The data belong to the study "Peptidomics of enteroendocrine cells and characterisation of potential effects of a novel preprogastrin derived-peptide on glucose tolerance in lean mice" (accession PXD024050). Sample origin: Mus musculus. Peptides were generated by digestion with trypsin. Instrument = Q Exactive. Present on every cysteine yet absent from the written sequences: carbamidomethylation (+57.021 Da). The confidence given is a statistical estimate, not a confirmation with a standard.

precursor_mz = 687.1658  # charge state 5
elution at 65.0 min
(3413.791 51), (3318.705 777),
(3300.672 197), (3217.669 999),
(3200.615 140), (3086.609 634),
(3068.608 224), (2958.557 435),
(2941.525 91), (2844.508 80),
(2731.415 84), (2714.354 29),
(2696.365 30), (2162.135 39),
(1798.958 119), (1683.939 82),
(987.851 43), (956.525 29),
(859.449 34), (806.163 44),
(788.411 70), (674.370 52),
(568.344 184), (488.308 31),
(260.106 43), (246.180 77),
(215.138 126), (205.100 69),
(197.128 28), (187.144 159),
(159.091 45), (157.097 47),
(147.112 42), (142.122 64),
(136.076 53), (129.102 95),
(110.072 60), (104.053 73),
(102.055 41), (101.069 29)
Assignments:
m/z 102.055: E immonium
m/z 104.053: M immonium
m/z 129.102: y1-H2O
m/z 136.076: Y immonium
m/z 147.112: y1
m/z 187.144: a2
m/z 197.128: b2-H2O
m/z 215.138: b2
m/z 246.180: y2
m/z 260.106: internal MQ
m/z 488.308: y4
m/z 674.370: y6
m/z 788.411: y7
m/z 859.449: y8
m/z 956.525: y17++
m/z 1683.939: y15
m/z 1798.958: y16
m/z 2162.135: y19
m/z 2731.415: y24
m/z 2844.508: y25
m/z 2941.525: y26-NH3
m/z 2958.557: y26
m/z 3068.608: y27-H2O
m/z 3086.609: y27
m/z 3200.615: y28-NH3
m/z 3217.669: y28
m/z 3300.672: y29-H2O
m/z 3318.705: y29
Best match: ITMQNLNDRLASYLDKVRALEQANGELEVK 99%
Mods: none
Formula: C147H247N43O49S
Theoretical neutral mass: 3430.7879 Da
Error: +1.4 ppm
Explained intensity: 87%
Cleavages seen: 16 of 29
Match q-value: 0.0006
Source protein: Keratin, type I cytoskeletal 19 (Krt19, P19001)
Position in protein: 85-114
Protein's organism: Mus musculus